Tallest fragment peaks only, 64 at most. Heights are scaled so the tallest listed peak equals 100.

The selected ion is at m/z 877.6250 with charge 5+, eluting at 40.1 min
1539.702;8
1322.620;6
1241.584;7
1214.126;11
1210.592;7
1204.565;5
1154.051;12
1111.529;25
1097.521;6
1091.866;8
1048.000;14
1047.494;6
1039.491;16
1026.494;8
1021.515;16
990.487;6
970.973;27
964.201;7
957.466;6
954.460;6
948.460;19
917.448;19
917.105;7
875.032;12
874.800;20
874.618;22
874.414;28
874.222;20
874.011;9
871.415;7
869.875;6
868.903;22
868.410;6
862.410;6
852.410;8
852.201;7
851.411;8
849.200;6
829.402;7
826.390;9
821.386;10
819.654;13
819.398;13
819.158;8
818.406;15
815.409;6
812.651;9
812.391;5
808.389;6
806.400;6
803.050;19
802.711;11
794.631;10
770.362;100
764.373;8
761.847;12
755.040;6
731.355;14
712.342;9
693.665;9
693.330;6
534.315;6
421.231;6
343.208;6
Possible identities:
1. APEYLHRFYGRNSSYVHGGVDASGKPQEAVYGQNDIHHK (0.90)
Precursor error: -1.6 ppm
Bonds covered: 14 of 38
Taxon: Mus musculus
Observed mass: 4383.089 Da
Residues whose order the peaks leave open: A1-V16, S23-G24, P26-A29, G32-D35, H37-K39
Interpreted peaks: 421.231 (y3) | 534.315 (y4) | 948.460 (y8) | 1111.529 (y9) | 1210.592 (y10) | 818.406 (y14²⁺) | 954.460 (y17²⁺) | 1047.494 (y19²⁺) | 1154.051 (y22²⁺) | 815.409 (y23³⁺) | 970.973 (b16²⁺) | 1039.491 (b17²⁺) | 693.330 (b17³⁺) | 712.342 (b18³⁺) | 731.355 (b19³⁺) | 764.373 (b20³⁺) | 802.711 (b21³⁺) | 826.390 (b22³⁺) | 874.414 (b24³⁺) | 917.105 (b25³⁺) | 1091.866 (b30³⁺) | 874.011 (parent-H2O⁵⁺) | 874.222 (parent-NH3⁵⁺) | 693.665 (b17³⁺ iso1) | 803.050 (b21³⁺ iso1) | 1048.000 (y19²⁺ iso1)

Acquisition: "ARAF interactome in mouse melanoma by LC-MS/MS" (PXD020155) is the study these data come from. The sample material stems from Mus musculus. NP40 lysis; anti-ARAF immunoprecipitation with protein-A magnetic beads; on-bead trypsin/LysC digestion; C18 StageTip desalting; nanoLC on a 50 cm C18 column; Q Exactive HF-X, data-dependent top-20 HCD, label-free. Recorded for this sample: strain: NRAS-mutated mouse melanoma cells; material: cultured melanoma cells; medium: HAM F-12 with 10% fetal bovine serum; extract: anti-ARAF immunoprecipitation, on-bead tryptic digest. Protein digestion was performed with trypsin. Mass spectrometer Q Exactive HF-X, fragmentation HCD.